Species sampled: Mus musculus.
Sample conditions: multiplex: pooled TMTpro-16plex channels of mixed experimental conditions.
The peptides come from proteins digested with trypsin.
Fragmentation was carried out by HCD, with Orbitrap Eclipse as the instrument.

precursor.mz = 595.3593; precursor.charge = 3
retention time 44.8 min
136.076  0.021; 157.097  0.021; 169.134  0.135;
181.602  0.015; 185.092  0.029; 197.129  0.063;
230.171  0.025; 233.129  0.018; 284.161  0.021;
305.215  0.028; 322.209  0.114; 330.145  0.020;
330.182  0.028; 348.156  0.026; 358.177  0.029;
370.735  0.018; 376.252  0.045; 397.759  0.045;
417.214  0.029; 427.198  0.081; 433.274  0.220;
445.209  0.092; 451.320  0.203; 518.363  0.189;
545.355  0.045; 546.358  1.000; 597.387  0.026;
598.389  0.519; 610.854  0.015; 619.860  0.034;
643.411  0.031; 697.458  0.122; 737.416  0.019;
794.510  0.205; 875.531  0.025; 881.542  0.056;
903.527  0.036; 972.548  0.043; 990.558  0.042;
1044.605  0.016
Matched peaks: 451.320 [y1]; 598.389 [y2]; 697.458 [y3]; 794.510 [y4]; 397.759 [y4^2]; 881.542 [y5]; 1044.605 [y6]; 619.860 [y8^2]; 376.252 [b1]; 433.274 [b2]; 546.358 [b3]; 643.411 [b4]; 903.527 [b6]; 990.558 [b7]; 610.854 [y8-H2O^2]; 972.548 [b7-H2O]; 518.363 [a3]; 875.531 [a6]; 157.097 [int(SP-CO)]; 169.134 [int(PV-CO)]; 185.092 [int(SP)]; 197.129 [int(PV)]; 284.161 [int(SPV)]; 330.145 [int(PYS-H2O)]; 348.156 [int(PYS)]; 358.177 [int(PPY)]; 445.209 [int(PPYS)]; 136.076 [imm Y]; 305.215 [intact tag]
Sequences that fit:
#1 (tmtpro)-AGLPPYSPVFK(tmtpro) (99%)
Molecular formula: C74[13C]14H136N14[15N]4O20; Theoretical neutral mass: 1783.0529 Da; Precursor error: +1.8 ppm; Share of listed intensity explained: 89%; Bond coverage: 10 of 10; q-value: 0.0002; Taxon: Mus musculus; Measured neutral mass: 1783.056 Da; Residues whose order the peaks leave open: none